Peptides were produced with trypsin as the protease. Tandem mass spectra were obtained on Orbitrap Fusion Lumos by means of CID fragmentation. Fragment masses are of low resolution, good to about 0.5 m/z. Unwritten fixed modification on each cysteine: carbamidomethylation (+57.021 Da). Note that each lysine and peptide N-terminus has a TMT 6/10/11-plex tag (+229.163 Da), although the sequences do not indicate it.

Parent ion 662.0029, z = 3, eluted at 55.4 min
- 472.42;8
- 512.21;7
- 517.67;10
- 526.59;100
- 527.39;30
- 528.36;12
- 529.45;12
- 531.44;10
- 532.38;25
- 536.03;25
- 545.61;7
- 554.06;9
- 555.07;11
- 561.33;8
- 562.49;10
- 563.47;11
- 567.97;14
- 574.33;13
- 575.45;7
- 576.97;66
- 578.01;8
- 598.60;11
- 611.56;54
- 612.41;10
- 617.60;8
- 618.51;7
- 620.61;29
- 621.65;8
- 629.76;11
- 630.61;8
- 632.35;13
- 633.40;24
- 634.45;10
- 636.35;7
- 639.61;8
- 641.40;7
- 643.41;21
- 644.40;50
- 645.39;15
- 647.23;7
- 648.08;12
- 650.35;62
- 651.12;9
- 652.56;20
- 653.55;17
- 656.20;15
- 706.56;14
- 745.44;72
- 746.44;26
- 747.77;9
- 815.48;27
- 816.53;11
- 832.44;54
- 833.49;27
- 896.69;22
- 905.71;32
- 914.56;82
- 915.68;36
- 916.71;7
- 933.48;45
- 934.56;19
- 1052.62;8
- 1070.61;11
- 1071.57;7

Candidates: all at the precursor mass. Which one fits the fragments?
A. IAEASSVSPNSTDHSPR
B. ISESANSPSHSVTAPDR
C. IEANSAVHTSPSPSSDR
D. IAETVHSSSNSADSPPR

C
b and y ions that find a matching peak: 4 for A, 5 for B, 14 for C and 4 for D.

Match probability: 0.99
Peak annotations:
526.59  b8²⁺
914.56  b7
745.44  y7
576.97  b9²⁺
611.56  b10-H2O²⁺
832.44  y8
933.48  y9
915.68  b7 13C
905.71  b16²⁺
620.61  b10²⁺
815.48  b6
833.49  y8 13C
746.44  y7 13C
536.03  y10²⁺
934.56  y9 13C
567.97  b9-H2O²⁺
1070.61  y10
816.53  b6 13C
561.33  y5
472.42  b2
1071.57  y10 13C